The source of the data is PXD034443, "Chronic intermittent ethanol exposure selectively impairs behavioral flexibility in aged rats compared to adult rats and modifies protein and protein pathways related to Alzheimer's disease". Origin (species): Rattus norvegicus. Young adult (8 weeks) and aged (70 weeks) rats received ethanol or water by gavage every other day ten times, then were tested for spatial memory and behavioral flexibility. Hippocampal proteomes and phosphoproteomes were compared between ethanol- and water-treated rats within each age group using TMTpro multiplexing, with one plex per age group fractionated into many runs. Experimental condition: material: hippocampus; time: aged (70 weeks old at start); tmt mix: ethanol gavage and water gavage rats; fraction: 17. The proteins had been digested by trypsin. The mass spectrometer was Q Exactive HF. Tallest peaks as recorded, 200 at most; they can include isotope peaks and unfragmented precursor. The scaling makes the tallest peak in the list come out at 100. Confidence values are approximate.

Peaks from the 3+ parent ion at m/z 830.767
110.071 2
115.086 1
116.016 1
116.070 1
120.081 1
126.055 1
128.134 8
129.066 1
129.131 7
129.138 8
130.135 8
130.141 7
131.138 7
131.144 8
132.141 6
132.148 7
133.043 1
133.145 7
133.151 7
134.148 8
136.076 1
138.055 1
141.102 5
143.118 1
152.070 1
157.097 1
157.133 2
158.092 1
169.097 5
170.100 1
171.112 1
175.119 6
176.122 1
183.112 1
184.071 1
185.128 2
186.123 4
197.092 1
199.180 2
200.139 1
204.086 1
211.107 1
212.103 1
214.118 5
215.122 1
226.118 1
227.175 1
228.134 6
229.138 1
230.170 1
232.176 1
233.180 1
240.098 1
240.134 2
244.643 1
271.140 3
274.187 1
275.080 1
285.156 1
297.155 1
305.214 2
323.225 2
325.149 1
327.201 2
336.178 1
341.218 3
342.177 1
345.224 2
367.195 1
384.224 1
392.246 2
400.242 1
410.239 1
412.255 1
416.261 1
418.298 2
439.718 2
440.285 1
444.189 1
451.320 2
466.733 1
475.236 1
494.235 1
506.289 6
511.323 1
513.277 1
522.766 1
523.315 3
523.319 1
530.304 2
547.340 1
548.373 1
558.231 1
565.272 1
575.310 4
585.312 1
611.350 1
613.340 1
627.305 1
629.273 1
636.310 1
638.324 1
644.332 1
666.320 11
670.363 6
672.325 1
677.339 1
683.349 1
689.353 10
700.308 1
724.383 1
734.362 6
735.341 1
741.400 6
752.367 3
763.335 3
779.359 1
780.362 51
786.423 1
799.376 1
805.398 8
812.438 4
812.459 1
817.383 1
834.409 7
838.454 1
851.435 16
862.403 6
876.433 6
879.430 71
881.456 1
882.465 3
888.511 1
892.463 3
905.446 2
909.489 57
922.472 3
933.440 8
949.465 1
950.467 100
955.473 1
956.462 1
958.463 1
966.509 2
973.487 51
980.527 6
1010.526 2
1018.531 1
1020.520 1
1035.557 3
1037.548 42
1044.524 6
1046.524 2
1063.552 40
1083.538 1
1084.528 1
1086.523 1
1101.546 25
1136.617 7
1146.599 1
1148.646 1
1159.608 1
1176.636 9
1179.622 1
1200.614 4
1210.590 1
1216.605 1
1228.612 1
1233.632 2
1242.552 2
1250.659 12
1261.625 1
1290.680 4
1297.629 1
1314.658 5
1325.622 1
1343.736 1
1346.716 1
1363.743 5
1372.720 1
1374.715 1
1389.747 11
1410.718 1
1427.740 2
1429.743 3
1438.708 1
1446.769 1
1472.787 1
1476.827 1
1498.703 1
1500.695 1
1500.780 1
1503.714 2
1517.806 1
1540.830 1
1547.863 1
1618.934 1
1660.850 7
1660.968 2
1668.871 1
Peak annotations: 175.119 -> y1, 274.187 -> y2, 345.224 -> y3, 416.261 -> y4, 530.304 -> y5, 677.339 -> y6, 734.362 -> y7, 805.398 -> y8, 876.433 -> y9, 973.487 -> y10, 1044.524 -> y11, 522.766 -> y11^2+, 1101.546 -> y12, 1200.614 -> y13, 1314.658 -> y14, 1427.740 -> y15, 1540.830 -> y16, 392.246 -> b1, 506.289 -> b2, 666.320 -> b3, 780.362 -> b4, 879.430 -> b5, 950.467 -> b6, 1063.552 -> b7, 1176.636 -> b8, 1290.680 -> b9, 1389.747 -> b10, 1446.769 -> b11, 1517.806 -> b12, 158.092 -> y1-NH3, 513.277 -> y5-NH3, 613.340 -> y6-CH4SO, 670.363 -> y7-CH4SO, 741.400 -> y8-CH4SO, 812.438 -> y9-CH4SO, 909.489 -> y10-CH4SO, 956.462 -> y10-NH3, 980.527 -> y11-CH4SO, 1037.548 -> y12-CH4SO, 1084.528 -> y12-NH3, 1136.617 -> y13-CH4SO, 1250.659 -> y14-CH4SO, 1297.629 -> y14-NH3, 1363.743 -> y15-CH4SO, 1410.718 -> y15-NH3, 1476.827 -> y16-CH4SO, 1547.863 -> y17-CH4SO, 763.335 -> b4-NH3, 862.403 -> b5-NH3, 933.440 -> b6-NH3, 1046.524 -> b7-NH3, 1159.608 -> b8-NH3, 1372.720 -> b10-NH3, 1429.743 -> b11-NH3, 1500.780 -> b12-NH3, 1668.871 -> b14-NH3, 638.324 -> a3, 752.367 -> a4, 851.435 -> a5, 922.472 -> a6, 1035.557 -> a7, 1148.646 -> a8, 129.066 -> internal GA, 141.102 -> internal AP-CO, 143.118 -> internal VA-CO, 157.097 -> internal VG, 157.133 -> internal AI-CO, 169.097 -> internal AP, 171.112 -> internal VA, 185.128 -> internal AI, 186.123 -> internal NV-CO, 199.180 -> internal II-CO, 200.139 -> internal IN-CO, 214.118 -> internal NV, 226.118 -> internal GAP, 227.175 -> internal II, 228.134 -> internal IN, 240.134 -> internal APA, 271.140 -> internal NVG, 275.080 -> internal NC(cam), 285.156 -> internal NVA, 297.155 -> internal GAPA, 327.201 -> internal INV, 341.218 -> internal IIN, 342.177 -> internal NVGA, 384.224 -> internal INVG, 412.255 -> internal AIIN, 440.285 -> internal IINV, 444.189 -> internal PAAGM(ox), 558.231 -> internal PAAGM(ox)N, 133.043 -> imm C(cam), 305.214 -> intact tag, 128.134 -> reporter ion, 129.131 -> reporter ion, 129.138 -> reporter ion, 130.135 -> reporter ion, 130.141 -> reporter ion, 131.138 -> reporter ion, 131.144 -> reporter ion, 132.141 -> reporter ion, 132.148 -> reporter ion, 133.145 -> reporter ion, 133.151 -> reporter ion, 134.148 -> reporter ion, 170.100 -> internal AP 13C, 176.122 -> y1 13C, 215.122 -> internal NV 13C, 229.138 -> internal IN 13C
First choice: (tmtpro)-SNC(cam)NVAIINVGAPAAGM(ox)NAAVR
P(correct): 99%
PTMs: a TMTpro tag on the N-terminus, carbamidomethylation on C3 and oxidation on M17
Molecular formula: C97[13C]7H177N31[15N]2O33S2
Monoisotopic mass: 2489.2804 Da
Intensity explained: 88%
Observed mass: 2489.279 Da